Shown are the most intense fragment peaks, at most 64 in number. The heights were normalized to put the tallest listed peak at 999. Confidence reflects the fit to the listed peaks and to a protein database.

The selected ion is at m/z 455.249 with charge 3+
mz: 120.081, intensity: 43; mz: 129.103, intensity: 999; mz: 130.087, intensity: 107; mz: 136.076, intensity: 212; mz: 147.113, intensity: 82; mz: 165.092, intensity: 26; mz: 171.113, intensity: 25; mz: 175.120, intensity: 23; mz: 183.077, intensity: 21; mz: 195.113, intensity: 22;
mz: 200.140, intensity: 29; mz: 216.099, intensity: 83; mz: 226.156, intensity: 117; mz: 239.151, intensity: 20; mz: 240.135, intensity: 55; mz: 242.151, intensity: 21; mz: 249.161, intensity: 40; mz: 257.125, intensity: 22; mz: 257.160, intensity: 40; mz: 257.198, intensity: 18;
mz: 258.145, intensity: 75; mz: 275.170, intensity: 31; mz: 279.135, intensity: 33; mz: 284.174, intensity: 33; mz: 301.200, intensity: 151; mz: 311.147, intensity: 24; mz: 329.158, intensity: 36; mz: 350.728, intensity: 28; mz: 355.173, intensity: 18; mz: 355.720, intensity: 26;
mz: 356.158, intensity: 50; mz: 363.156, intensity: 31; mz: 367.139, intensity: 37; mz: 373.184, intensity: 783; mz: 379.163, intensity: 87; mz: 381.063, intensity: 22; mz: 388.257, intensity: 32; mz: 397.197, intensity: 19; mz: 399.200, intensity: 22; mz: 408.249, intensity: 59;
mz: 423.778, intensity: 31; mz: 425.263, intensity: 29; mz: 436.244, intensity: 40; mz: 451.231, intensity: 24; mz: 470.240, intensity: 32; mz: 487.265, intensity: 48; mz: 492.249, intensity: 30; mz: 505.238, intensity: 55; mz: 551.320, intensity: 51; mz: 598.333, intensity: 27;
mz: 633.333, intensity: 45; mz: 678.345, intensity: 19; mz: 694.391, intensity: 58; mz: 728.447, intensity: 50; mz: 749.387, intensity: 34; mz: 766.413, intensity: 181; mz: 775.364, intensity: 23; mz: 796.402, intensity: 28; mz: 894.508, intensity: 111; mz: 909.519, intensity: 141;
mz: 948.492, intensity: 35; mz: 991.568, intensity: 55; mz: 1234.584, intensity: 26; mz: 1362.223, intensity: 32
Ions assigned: 129.103 (y1-H2O+), 130.087 (y1-NH3+), 136.076 (immonium Y), 147.113 (y1+), 257.160 (y2-H2O+), 258.145 (y2-NH3+), 275.170 (y2+), 355.173 (b3-H2O+), 356.158 (b3-NH3+), 373.184 (b3+), 379.163 (SQY internal), 388.257 (y3+), 470.240 (b4+), 492.249 (SQYL internal), 551.320 (y4+), 598.333 (b5+), 749.387 (y6-NH3+), 766.413 (y6+), 796.402 (b7-NH3+), 894.508 (y7+), 991.568 (y8+)
Putative peptide: RTDPKSQYLQK
How sure: 99%
Formula: C59H98N18O19; Calculated mass: 1362.7256 Da; Bonds covered: 7 of 10; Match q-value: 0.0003

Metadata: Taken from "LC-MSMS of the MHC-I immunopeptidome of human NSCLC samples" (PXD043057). Source organism: Homo sapiens. Conditions of this sample: material: lung tumor tissue; clinical group: non-small cell lung carcinoma; extract: MHC class I immunoprecipitation (W6/32), eluted peptides. Protease: none. The instrument was orbitrap.